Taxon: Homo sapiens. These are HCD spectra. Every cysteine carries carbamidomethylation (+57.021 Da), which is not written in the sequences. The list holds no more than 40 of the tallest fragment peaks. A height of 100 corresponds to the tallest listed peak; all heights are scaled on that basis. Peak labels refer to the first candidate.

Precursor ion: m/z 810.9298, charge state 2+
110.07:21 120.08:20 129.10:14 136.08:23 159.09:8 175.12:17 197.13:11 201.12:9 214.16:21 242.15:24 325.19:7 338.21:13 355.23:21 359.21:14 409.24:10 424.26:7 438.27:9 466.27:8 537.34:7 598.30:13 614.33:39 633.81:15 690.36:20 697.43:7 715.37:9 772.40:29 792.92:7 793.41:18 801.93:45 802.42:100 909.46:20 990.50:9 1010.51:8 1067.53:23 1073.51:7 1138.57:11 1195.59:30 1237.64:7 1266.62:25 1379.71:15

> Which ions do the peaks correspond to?
y1 +R (175.12), y3 +PS (359.21), y6 +PSA (614.33), y7 +T (715.37), y8 +G (772.40), y9 +H (909.46), y10 +T (1010.51), y11 +G (1067.53), y12 +A (1138.57), y13 +G (1195.59), y13^2 (598.30), y14 +A (1266.62), y14^2 (633.81), y15 +L (1379.71), y15^2 (690.36), b2 +QL (242.15), b3 +L (355.23), b3-NH3 (338.21), b4-NH3 (409.24), b5-NH3 (466.27), b11-NH3 (990.50), a2 (214.16), precursor-H2O^2 (801.93), precursor-NH3^2 (802.42), immonium H (110.07)

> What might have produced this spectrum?
1) QLLAGAGTHGTPSAPSR (almost certain, 99%)

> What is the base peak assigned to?
You are looking at precursor-NH3^2 at m/z 802.42, which corresponds to the whole peptide after loss of ammonia.